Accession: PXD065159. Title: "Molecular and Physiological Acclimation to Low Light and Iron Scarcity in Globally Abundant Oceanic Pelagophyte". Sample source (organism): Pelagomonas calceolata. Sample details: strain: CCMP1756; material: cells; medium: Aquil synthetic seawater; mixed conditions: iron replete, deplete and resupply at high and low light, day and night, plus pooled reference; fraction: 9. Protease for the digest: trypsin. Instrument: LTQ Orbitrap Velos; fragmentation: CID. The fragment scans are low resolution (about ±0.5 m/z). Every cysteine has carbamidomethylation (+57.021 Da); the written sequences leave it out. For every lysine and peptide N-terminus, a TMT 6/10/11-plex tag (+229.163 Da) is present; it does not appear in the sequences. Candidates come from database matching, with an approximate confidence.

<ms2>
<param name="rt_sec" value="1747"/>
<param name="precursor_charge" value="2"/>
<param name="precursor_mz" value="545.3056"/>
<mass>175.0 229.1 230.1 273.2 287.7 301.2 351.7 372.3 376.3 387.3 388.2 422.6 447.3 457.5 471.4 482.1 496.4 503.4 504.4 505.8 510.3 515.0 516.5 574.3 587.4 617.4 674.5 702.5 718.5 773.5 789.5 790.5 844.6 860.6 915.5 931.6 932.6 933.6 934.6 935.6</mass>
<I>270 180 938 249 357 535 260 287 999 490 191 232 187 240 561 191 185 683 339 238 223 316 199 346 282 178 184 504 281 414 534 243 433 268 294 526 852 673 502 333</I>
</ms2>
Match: AAMAQAAAR
Chance of being right: 99%
PTMs: only the fixed ones
Chemical formula: C42[13C]4H81N14[15N]O13S
Monoisotopic mass: 1088.5964 Da
Mass error: +0.3 ppm
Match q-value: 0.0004
Protein match: Pre-mRNA polyadenylation factor Fip1 domain-containing protein (PECAL_3P02010, A0A8J2SHE0)
Protein positions: 179-187
Organism: Pelagomonas calceolata
Precursor neutral mass: 1088.597 Da
Residues the ladder does not order: none
Marked peaks: 503.4 = b3, 301.2 = b1, 789.5 = y8, 702.5 = b5, 844.6 = b7, 773.5 = b6, 574.3 = b4, 915.5 = b8, 372.3 = b2, 587.4 = y6, 718.5 = y7, 175.0 = y1, 273.2 = a1, 790.5 = y8 isotope, 516.5 = y5, 229.1 = y2-NH3